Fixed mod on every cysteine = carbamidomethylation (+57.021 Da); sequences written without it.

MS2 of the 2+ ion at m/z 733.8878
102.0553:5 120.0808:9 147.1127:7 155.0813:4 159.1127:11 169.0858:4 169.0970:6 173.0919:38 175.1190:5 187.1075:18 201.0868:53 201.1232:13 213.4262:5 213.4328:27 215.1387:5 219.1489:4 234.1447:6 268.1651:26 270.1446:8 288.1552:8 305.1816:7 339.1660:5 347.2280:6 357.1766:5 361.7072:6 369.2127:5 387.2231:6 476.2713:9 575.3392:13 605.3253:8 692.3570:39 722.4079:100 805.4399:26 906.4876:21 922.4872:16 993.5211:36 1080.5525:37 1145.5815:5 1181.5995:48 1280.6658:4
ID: VSVTSSTISSNVASK, 0.99
Formula: C60H107N17O25; Theoretical neutral mass: 1465.7624 Da; Precursor error: -0.9 ppm; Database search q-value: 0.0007; From protein: Keratin, type II cytoskeletal 2 epidermal (KRT2, P35908); Protein positions: 501-515; Observed mass: 1465.761 Da; Termini: one end was not made by the enzyme
Peak identities: 1181.60 is y12, 692.36 is y7, 1080.55 is y11, 993.52 is y10, 805.44 is y8, 268.17 is b3-H2O, 906.49 is y9, 187.11 is b2, 201.12 is int. VT, 159.11 is a2, 288.16 is y3-NH3, 605.33 is y6, 305.18 is y3, 147.11 is y1, 387.22 is b4, 234.14 is y2, 169.10 is b2-H2O, 215.14 is int. TI, 369.21 is b4-H2O, 1280.67 is y13

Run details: The specimen is from Homo sapiens. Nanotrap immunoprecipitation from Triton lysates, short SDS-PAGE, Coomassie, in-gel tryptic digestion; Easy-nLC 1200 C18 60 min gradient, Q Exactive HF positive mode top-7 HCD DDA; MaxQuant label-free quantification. Sample details: strain: U2OS; material: cell lysate pull-down (bound fraction); extract: nanotrap immunoprecipitation. Enzyme: trypsin. Instrument = Q Exactive HF. Fragments with a clear isotope pattern were recalculated as singly charged ions.